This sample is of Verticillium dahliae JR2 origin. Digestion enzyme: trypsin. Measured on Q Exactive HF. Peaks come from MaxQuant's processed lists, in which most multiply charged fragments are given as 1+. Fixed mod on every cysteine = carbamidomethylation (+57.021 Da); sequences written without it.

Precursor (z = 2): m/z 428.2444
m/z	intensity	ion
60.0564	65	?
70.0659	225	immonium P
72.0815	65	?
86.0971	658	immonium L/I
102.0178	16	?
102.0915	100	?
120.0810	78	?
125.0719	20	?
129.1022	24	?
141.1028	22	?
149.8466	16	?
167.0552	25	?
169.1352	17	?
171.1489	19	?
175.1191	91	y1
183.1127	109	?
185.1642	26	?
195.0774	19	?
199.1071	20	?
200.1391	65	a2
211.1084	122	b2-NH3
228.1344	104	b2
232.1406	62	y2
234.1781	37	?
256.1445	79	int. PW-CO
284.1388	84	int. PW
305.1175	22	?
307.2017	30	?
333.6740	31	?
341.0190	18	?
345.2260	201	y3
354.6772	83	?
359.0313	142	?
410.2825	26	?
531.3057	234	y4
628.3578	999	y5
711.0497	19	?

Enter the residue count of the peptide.
Residue count: 7.

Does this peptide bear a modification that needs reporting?
None to report.

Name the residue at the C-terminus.
Arginine [R].

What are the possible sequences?
1) INPWIGR (98%)

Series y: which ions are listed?
y1, y2, y3, y4 and y5.

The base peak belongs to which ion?
Assignment for m/z 628.3578: y5, i.e. the last 5 residues (PWIGR), charge 1+.

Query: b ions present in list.
b2.